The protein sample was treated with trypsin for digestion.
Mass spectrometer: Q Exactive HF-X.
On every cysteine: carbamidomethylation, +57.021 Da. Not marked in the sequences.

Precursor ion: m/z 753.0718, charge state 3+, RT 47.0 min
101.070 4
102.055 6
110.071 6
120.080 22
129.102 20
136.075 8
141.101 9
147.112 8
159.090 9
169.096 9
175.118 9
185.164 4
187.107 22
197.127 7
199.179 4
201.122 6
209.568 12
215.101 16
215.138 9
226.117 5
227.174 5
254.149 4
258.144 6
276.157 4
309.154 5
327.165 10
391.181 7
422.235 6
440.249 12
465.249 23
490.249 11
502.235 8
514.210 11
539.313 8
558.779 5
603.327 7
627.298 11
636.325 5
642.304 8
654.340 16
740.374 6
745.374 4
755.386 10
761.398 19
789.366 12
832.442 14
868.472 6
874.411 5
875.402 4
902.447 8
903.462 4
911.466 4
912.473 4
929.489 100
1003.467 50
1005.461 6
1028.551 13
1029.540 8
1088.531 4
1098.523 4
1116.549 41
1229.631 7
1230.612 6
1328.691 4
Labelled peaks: 102.055 -> imm E, 120.080 -> imm F, 129.102 -> y(1)-H2O, 141.101 -> PA-CO internal, 147.112 -> y(1), 169.096 -> PA internal, 187.107 -> a(2), 197.127 -> VP internal, 199.179 -> II-CO internal, 215.101 -> b(2), 215.138 -> TL internal, 226.117 -> PAG internal, 227.174 -> II internal, 258.144 -> y(2)-H2O, 276.157 -> y(2), 327.165 -> PAGT internal, 391.181 -> y(3), 440.249 -> PAGTL internal, 465.249 -> y(9)++, 490.249 -> y(4), 502.235 -> b(9)++, 514.210 -> PGTEE internal, 539.313 -> PAGTLV internal, 558.779 -> b(10)++, 603.327 -> y(5), 627.298 -> PGTEEI internal, 740.374 -> b(14)-NH3++, 745.374 -> b(7), 761.398 -> y(7), 832.442 -> y(8), 874.411 -> b(8), 911.466 -> y(9)-H2O, 912.473 -> y(9)-NH3, 929.489 -> y(9), 1003.467 -> b(9), 1028.551 -> y(10), 1098.523 -> b(10)-H2O, 1116.549 -> b(10), 1229.631 -> b(11), 1328.691 -> b(12)
Candidate sequences: {"DVFKPGTEEIIVPAGTLVDEK": "99%"}
Share of listed intensity explained: 76% | Bond coverage: 14 of 20 | Order taken from the database: D1-V2, F3-T7, G15-T16